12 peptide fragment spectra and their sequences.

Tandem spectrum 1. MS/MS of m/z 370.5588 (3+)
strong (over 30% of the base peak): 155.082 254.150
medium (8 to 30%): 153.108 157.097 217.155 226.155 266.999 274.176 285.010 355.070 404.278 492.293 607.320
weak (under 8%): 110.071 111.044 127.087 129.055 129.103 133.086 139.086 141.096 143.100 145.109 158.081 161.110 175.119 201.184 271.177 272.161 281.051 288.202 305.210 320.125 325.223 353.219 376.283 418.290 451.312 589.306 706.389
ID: [iTRAQ8plex]-VVDGFIR
Assignment confidence: 90%
Modified residues: an iTRAQ 8-plex tag on the N-terminus; Theoretical neutral mass: 1108.6547 Da
Labelled peaks:
y1	175.119
y2-NH3	271.177
y2	288.202
tag ion	305.210
a1	376.283
b1	404.278
y4	492.293
y5-H2O	589.306
y5	607.320
y6	706.389

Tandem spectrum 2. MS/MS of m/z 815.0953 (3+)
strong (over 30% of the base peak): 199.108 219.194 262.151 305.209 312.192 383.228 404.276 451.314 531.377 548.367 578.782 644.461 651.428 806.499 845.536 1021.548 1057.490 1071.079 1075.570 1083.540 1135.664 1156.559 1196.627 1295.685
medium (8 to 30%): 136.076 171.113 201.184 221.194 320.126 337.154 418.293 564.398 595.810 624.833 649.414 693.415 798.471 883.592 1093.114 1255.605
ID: [iTRAQ8plex]-TGEM[Oxidation]GFNVVLGGYM[Oxidation]SIK[iTRAQ8plex]
Assignment confidence: 99%
Modified residues: an iTRAQ 8-plex tag on the N-terminus, oxidation on M4, oxidation on M14 and an iTRAQ 8-plex tag on K17; Theoretical neutral mass: 2442.2748 Da
Labelled peaks:
Imm-Y	136.076
tag ion	305.209
y1	451.314
y2	564.398
y3	651.428
y4	798.471
b7	1057.490
y7	1075.570
b8	1156.559
b9	1255.605

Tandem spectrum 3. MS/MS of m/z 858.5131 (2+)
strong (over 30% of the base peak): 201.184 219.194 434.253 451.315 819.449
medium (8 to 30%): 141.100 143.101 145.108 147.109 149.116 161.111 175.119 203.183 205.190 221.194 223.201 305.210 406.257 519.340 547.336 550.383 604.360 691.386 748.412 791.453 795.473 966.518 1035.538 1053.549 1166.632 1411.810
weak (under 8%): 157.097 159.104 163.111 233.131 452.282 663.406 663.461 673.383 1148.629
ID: [iTRAQ8plex]-ELGSGAFSIVK[iTRAQ8plex]
Assignment confidence: 99%
Modified residues: an iTRAQ 8-plex tag on the N-terminus and an iTRAQ 8-plex tag on K11; Theoretical neutral mass: 1715.0079 Da
Labelled peaks:
tag ion	305.210
a1	406.257
b1	434.253
y1	451.315
a2	519.340
b2	547.336
y2	550.383
b3	604.360
y3	663.461
b4-H2O	673.383
b4	691.386
b5	748.412
a6	791.453
b6	819.449
b7	966.518
b8-H2O	1035.538
b8	1053.549
b9-H2O	1148.629
b9	1166.632

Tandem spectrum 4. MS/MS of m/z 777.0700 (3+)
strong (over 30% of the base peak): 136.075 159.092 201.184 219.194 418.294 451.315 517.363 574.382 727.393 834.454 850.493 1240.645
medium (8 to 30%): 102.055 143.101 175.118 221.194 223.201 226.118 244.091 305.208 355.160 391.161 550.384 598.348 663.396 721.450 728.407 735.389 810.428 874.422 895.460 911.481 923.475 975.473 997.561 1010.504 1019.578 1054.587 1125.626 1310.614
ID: [iTRAQ8plex]-EFVGGESWNPADWVK[iTRAQ8plex]
Assignment confidence: 90%
Modified residues: an iTRAQ 8-plex tag on the N-terminus and an iTRAQ 8-plex tag on K15; Theoretical neutral mass: 2328.2000 Da
Labelled peaks:
Imm-E	102.055
Imm-W	159.092
internal GGE	244.091
y1	451.315
y2	550.384
y4-NH3	834.454
b6	923.475
b7	1010.504
y6	1019.578
b9	1310.614

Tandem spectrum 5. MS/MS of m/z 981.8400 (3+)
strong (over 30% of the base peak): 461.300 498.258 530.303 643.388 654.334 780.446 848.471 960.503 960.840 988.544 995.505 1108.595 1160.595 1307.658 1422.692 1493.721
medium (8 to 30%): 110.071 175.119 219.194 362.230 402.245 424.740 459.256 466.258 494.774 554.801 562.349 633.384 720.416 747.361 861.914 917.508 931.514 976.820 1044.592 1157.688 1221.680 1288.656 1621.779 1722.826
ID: [iTRAQ8plex]-GVTASQM[Oxidation]LLTQADFGDAHHLQNLR
Assignment confidence: 99%
Modified residues: an iTRAQ 8-plex tag on the N-terminus and oxidation on M7; Theoretical neutral mass: 2942.4975 Da
Labelled peaks:
Imm-H	110.071
y1	175.119
b1	362.230
y3	402.245
y7^2	459.256
b2	461.300
y8^2	494.774
y4	530.303
b3	562.349
b4	633.384
y5	643.388
y11^2	654.334
b5	720.416
y13^2	747.361
y6	780.446
b6	848.471
y15^2	861.914
y7	917.508
b7-CH4SO	931.514
precursor-CH4SO^3	960.503
precursor-CH4SO^3+i	960.840
y8	988.544
b7	995.505
b8-CH4SO	1044.592
b8	1108.595
b9-CH4SO	1157.688
y10	1160.595
b9	1221.680
y11	1307.658
y12	1422.692
y13	1493.721
y14	1621.779
y15	1722.826

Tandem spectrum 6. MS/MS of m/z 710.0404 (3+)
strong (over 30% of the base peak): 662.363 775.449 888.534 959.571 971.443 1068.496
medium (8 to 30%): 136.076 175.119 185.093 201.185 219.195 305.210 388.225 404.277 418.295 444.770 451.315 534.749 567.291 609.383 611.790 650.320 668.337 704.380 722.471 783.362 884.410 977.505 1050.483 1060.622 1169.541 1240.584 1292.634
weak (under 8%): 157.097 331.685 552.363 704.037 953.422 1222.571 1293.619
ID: [iTRAQ8plex]-IEDLLATPSTDTFSSAR
Assignment confidence: 99%
Modified residues: an iTRAQ 8-plex tag on the N-terminus; Theoretical neutral mass: 2127.1002 Da
Labelled peaks:
internal PS-CO	157.097
y1	175.119
internal PS	185.093
tag ion	305.210
b1	418.295
y10^2	534.749
y5	567.291
y12-H2O^2	611.790
y6-H2O	650.320
b3	662.363
y6	668.337
precursor-H2O^3	704.037
b4	775.449
y7	783.362
y8	884.410
b5	888.534
b6	959.571
y9	971.443
y10-H2O	1050.483
b7	1060.622
y10	1068.496
y11	1169.541
y12-H2O	1222.571
y12	1240.584

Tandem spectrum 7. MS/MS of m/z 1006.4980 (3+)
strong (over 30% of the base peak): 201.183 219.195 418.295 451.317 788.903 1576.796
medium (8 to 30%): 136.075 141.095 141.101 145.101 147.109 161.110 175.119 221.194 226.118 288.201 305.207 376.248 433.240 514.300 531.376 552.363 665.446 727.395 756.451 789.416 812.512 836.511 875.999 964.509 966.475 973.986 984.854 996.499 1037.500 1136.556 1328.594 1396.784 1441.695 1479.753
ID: [iTRAQ8plex]-NDFLGDAM[Oxidation]SGIPPFVGDYSTVPEIR
Assignment confidence: 90%
Modified residues: an iTRAQ 8-plex tag on the N-terminus and oxidation on M8; Theoretical neutral mass: 3016.4795 Da
Labelled peaks:
Imm-Y	136.075
y1	175.119
y2	288.201
y4	514.300
y14^2	788.903
y8	964.509
b6	966.475
b7	1037.500
y10	1136.556
b10	1328.594
b11	1441.695
y13	1479.753
y14	1576.796

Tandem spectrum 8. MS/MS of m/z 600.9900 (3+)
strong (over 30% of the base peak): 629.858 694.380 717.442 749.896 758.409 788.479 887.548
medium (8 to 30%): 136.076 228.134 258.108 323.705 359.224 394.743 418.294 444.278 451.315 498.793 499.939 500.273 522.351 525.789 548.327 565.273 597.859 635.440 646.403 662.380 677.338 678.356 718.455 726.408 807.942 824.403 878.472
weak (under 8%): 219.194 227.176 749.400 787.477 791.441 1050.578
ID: [iTRAQ8plex]-DQEFVSIIDQFR
Assignment confidence: 90%
Modified residues: an iTRAQ 8-plex tag on the N-terminus; Theoretical neutral mass: 1799.9361 Da
Labelled peaks:
y4	565.273
b3	677.338
y5	678.356
y6	791.441
b4	824.403
y7	878.472

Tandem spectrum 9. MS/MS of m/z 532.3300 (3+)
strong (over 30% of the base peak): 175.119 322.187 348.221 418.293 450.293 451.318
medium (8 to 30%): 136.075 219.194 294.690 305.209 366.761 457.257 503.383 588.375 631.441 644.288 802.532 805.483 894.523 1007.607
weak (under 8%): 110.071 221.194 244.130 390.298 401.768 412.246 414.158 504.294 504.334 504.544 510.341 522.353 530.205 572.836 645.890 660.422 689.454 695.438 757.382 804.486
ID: [iTRAQ8plex]-LELYALHK[iTRAQ8plex]
Assignment confidence: 99%
Modified residues: an iTRAQ 8-plex tag on the N-terminus and an iTRAQ 8-plex tag on K8; Theoretical neutral mass: 1593.9704 Da
Labelled peaks:
Imm-H	110.071
Imm-Y	136.075
y2^2	294.690
internal ALH	322.187
a1	390.298
b1	418.293
y1	451.318
b7^2	572.836
y2	588.375
b3	660.422
b5	894.523
b6	1007.607

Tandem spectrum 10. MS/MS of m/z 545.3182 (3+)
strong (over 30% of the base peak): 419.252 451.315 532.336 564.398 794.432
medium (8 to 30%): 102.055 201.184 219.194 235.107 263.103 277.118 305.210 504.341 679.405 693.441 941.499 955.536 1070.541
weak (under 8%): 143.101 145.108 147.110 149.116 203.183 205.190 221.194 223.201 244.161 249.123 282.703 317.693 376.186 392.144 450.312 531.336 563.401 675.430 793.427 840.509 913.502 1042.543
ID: [iTRAQ8plex]-NIFDFELK[iTRAQ8plex]
Assignment confidence: 99%
Modified residues: an iTRAQ 8-plex tag on the N-terminus and an iTRAQ 8-plex tag on K8; Theoretical neutral mass: 1632.9337 Da
Labelled peaks:
Imm-E	102.055
internal FD-CO	235.107
internal FE-CO	249.123
internal FD	263.103
internal FE	277.118
y2^2	282.703
tag ion	305.210
internal IFD	376.186
internal DFE	392.144
b1	419.252
y1	451.315
a2	504.341
b2	532.336
y2	564.398
y3-H2O	675.430
b3	679.405
y3	693.441
b4	794.432
y4	840.509
a5	913.502
b5	941.499
y5	955.536
a6	1042.543
b6	1070.541

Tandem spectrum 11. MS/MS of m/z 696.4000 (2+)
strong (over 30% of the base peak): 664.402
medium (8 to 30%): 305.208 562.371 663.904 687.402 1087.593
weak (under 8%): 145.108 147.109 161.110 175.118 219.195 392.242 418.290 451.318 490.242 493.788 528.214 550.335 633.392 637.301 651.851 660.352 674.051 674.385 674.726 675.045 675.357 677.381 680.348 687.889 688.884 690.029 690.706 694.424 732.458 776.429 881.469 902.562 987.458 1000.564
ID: [iTRAQ8plex]-SQLVGLPM[Oxidation]AR
Assignment confidence: 99%
Modified residues: an iTRAQ 8-plex tag on the N-terminus and oxidation on M8; Theoretical neutral mass: 1390.7909 Da
Labelled peaks:
y1	175.118
b1	392.242
y4	490.242
b3	633.392
y6	660.352
precursor-CH4SO^2	664.402
precursor-H2O^2	687.402
precursor-NH3^2	687.889
b4	732.458
b6	902.562
y9	1000.564

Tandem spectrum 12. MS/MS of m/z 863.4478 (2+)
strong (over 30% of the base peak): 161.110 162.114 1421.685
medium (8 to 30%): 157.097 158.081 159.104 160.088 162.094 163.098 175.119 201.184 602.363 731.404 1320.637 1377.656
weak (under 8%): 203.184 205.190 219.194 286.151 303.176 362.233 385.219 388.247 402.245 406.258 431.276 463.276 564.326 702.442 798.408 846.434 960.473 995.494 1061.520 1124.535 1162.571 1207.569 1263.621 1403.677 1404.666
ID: [iTRAQ8plex]-TGTTTNDETVVQR
Assignment confidence: 99%
Modified residues: an iTRAQ 8-plex tag on the N-terminus; Theoretical neutral mass: 1724.8848 Da
Labelled peaks:
y1	175.119
y2-NH3	286.151
y2	303.176
y3-NH3	385.219
y3	402.245
b1	406.258
b2	463.276
b3	564.326
y5	602.363
y6	731.404
y7	846.434
y8	960.473
b7	995.494
y9	1061.520
b8	1124.535
y10	1162.571
b9-H2O	1207.569
y11	1263.621
y12	1320.637

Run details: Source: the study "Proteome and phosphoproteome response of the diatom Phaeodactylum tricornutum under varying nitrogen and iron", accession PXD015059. The biological source of the sample is Phaeodactylum tricornutum. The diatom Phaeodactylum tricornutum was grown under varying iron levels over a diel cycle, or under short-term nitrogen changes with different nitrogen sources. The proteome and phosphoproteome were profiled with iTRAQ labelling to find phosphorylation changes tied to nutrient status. The enzyme used for digestion was trypsin. The peptides were measured on LTQ Orbitrap Velos.